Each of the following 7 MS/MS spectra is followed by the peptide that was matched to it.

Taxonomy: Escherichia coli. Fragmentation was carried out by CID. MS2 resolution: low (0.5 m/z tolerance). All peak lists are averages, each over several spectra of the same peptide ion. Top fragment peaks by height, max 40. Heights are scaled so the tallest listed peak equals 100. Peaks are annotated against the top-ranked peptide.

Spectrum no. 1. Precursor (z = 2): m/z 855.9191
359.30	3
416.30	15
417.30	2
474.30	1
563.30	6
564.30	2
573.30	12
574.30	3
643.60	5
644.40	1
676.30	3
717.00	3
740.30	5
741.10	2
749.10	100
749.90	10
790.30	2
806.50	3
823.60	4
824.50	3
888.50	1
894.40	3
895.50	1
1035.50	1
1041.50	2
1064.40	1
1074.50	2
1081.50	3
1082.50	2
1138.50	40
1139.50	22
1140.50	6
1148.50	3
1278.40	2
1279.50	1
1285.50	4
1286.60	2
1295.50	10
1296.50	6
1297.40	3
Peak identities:
mz,ion
416.30,y4+
417.30,y4+ 13C
563.30,y5+
564.30,y5+ 13C
573.30,b5+
574.30,b5+ 13C
643.60,y11++
676.30,y6+
749.10,y13++
894.40,y8+
895.50,y8+ 13C
1035.50,b9+
1138.50,y10+
1139.50,y10+ 13C
1148.50,b10+
1285.50,y11+
1286.60,y11+ 13C
1295.50,b11+
1296.50,b11+ 13C
ID: VDPNFPFAM[Oxidation]LFPGSR (prob. 99%)
Chemical formula: C80H115N19O21S; Protein match: Phosphatidylglycerol--prolipoprotein diacylglyceryl transferase (lgt, P60955); Protein positions: 156-170; Taxon: Escherichia coli

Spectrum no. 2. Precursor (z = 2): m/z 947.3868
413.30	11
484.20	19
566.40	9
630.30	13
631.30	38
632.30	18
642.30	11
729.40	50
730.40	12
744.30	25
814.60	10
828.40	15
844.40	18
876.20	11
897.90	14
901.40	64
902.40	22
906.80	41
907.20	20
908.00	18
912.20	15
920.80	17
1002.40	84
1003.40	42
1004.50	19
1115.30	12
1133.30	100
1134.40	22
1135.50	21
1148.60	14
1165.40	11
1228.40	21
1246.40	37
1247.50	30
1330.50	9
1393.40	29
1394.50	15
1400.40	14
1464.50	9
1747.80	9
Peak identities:
mz,ion
413.30,b4-NH3+
484.20,b5-NH3+
630.30,b6-H2O+
631.30,b6-NH3+
632.30,b6-NH3+ 13C
642.30,y5+
729.40,y6+
730.40,y6+ 13C
744.30,b7-NH3+
844.40,y7+
901.40,y8+
902.40,y8+ 13C
1002.40,y9+
1003.40,y9+ 13C
1115.30,y10-H2O+
1133.30,y10+
1134.40,y10+ 13C
1148.60,b11-NH3+
1165.40,b11+
1228.40,y11-H2O+
1246.40,y11+
1247.50,y11+ 13C
1393.40,y12+
1394.50,y12+ 13C
1464.50,y13+
1747.80,b16+ or y16-H2O+
ID: QSVDAM[Oxidation]LMTGDSYDC[Carbamidomethyl]GK (prob. 99%)
Chemical formula: C75H120N20O31S3; Protein match: UTP--glucose-1-phosphate uridylyltransferase (galF, P0AAB6); Protein positions: 249-265; Taxon: Escherichia coli

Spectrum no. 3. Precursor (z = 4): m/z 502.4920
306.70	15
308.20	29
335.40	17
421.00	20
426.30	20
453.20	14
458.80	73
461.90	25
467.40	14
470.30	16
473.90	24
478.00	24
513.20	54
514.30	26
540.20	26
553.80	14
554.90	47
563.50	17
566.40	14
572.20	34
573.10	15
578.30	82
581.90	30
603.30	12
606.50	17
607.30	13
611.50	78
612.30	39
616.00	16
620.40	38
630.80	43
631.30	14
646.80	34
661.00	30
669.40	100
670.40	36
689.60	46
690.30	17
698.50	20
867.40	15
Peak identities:
mz,ion
306.70,y5++
335.40,y6++
426.30,y3+
458.80,y12+++
513.20,y4+
540.20,y14+++
554.90,b9-H2O++
578.30,y15+++
620.40,b10++
630.80,y11++
661.00,b11-H2O++
669.40,y6+
670.40,y6+ 13C
698.50,b12++
867.40,b7-NH3+
ID: QM[Oxidation]NDEIHQNLVGVSNHR (prob. 99%)
Chemical formula: C81H131N29O29S; Protein match: Pyruvate formate-lyase 1-activating enzyme (pflA, P0A9N4); Protein positions: 133-149; Taxon: Escherichia coli

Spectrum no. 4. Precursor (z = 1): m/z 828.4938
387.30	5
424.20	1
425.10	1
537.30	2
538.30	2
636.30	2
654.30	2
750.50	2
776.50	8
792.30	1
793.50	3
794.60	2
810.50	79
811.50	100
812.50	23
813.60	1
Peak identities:
mz,ion
387.30,y3+
636.30,b6-H2O+
810.50,precursor-H2O+
811.50,precursor-NH3+
ID: QALELVR (prob. 90%)
Chemical formula: C36H65N11O11; Protein match: NADP-dependent malic enzyme (maeB, P76558); Protein positions: 650-656; Taxon: Escherichia coli

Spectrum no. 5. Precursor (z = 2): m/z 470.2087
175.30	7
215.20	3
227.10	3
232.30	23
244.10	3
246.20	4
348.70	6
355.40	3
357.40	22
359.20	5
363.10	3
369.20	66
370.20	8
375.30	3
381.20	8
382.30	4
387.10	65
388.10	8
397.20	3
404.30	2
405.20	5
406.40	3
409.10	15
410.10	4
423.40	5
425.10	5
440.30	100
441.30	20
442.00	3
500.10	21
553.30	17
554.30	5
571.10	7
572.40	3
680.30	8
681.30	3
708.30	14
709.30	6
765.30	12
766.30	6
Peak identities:
mz,ion
215.20,y2-NH3+
227.10,b2+
232.30,y2+
357.40,y6++
359.20,a3+
369.20,y3+
370.20,y3+ 13C
387.10,b3+
388.10,b3+ 13C
440.30,y4+
441.30,y4+ 13C
500.10,b4+
553.30,y5+
571.10,b5+
680.30,a6+
708.30,b6+
709.30,b6+ 13C
765.30,b7+
766.30,b7+ 13C
ID: Q[Gln->pyro-Glu]DC[Carbamidomethyl]IAHGR (prob. 99%)
Chemical formula: C37H58N14O13S; Protein match: Homoserine kinase (thrB, P00547); Protein positions: 198-205; Taxon: Escherichia coli

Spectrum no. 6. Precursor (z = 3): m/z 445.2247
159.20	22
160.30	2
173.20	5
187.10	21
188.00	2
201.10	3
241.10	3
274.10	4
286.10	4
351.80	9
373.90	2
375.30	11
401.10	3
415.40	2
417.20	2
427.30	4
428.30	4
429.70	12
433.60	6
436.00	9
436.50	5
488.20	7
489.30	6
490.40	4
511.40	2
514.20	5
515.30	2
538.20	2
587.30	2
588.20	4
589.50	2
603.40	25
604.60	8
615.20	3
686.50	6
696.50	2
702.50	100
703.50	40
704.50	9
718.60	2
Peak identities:
mz,ion
159.20,b2+
351.80,b7++
375.30,b4+
603.40,b6+
604.60,b6+ 13C
702.50,b7+
703.50,b7+ 13C
ID: TGDTIDVGDATLR (prob. 95%)
Chemical formula: C54H92N16O23; Protein match: Uncharacterized ABC transporter permease YbbP (ybbP, P77504); Protein positions: 140-152; Taxon: Escherichia coli

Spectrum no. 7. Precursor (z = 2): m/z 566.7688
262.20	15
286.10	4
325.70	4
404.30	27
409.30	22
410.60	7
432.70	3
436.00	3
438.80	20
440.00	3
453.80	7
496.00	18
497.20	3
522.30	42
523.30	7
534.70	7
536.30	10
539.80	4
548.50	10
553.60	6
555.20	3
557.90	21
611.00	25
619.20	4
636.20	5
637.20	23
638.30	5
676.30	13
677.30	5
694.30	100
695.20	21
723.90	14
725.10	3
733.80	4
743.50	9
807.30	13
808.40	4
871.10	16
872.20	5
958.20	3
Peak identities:
mz,ion
262.20,y2+
404.30,y7++
409.30,y3+
453.80,y8++
496.00,b5+
522.30,y4+
523.30,y4+ 13C
557.90,precursor-H2O++
611.00,b6+
619.20,y5-H2O+
637.20,y5+
638.30,y5+ 13C
676.30,y6-H2O+
694.30,y6+
695.20,y6+ 13C
807.30,y7+
808.40,y7+ 13C
871.10,b8+
872.20,b8+ 13C
958.20,b9+
ID: Q[Gln->pyro-Glu]DVLGDLM[Oxidation]SR (prob. 99%)
Chemical formula: C46H77N13O18S; Protein match: Trigger factor (tig, P0A850); Protein positions: 64-73; Taxon: Escherichia coli